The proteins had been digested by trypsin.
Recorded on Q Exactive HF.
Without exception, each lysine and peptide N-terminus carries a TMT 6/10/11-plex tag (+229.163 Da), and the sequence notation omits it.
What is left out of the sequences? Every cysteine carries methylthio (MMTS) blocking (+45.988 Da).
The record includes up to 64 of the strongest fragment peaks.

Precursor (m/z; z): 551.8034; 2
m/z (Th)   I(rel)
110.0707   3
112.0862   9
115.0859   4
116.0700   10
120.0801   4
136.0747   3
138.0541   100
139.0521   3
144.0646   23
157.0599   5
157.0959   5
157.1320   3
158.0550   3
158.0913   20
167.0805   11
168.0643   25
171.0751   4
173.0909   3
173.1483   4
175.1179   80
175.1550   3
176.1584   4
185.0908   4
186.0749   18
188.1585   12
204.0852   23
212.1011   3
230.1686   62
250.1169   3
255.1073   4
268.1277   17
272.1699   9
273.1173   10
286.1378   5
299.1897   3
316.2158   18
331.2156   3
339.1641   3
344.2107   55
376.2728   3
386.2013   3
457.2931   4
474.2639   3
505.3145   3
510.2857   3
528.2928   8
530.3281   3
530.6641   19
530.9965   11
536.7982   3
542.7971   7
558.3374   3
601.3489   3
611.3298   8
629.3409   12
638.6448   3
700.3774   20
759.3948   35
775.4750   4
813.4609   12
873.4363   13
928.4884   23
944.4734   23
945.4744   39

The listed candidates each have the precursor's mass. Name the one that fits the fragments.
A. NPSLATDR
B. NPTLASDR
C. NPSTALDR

Best fit: C

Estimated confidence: 0.99
Peak labels:
* 175.12 = y1
* 230.17 = tag ion
* 344.21 = b1
* 759.39 = y7
* 928.49 = b7
* 700.38 = b5
* 158.09 = y1-NH3
* 316.22 = a1
* 268.13 = internal-PST-H2O
* 813.46 = b6
* 629.34 = b4
* 273.12 = y2-NH3
* 112.09 = imm R-NH3
* 611.33 = b4-H2O
* 528.29 = b3
* 542.80 = precursor-H2O++
* 286.14 = internal-PST
* 510.29 = b3-H2O
* 601.35 = a4
* 386.20 = y3-NH3
* 474.26 = y4